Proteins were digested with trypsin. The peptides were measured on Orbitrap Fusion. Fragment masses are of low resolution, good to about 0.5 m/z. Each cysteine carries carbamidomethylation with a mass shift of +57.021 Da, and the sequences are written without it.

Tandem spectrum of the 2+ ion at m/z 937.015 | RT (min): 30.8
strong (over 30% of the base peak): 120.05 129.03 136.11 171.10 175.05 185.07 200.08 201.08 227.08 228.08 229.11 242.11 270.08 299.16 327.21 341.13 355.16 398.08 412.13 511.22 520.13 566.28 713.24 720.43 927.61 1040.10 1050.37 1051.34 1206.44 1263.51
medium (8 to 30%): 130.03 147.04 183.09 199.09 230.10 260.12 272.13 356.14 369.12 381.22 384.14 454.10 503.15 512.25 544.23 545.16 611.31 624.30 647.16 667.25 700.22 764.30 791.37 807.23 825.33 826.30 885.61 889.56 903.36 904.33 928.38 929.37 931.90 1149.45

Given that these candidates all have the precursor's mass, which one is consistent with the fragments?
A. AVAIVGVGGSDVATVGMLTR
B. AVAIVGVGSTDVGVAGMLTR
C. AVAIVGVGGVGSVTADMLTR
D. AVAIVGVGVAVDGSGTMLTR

C, sequence AVAIVGVGGVGSVTADMLTR. Count the b and y ions that match: 11 for A, 11 for B, 13 for C and 11 for D.

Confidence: 99%
Annotation:
171.10 → b2
175.05 → y1
242.11 → b3
355.16 → b4
356.14 → b4 13C
454.10 → b5
503.15 → y4-NH3
511.22 → b6
520.13 → y4
667.25 → b8
807.23 → y7
927.61 → p-H2O++
1050.37 → y10
1051.34 → y10 13C
1149.45 → y11
1206.44 → y12
1263.51 → y13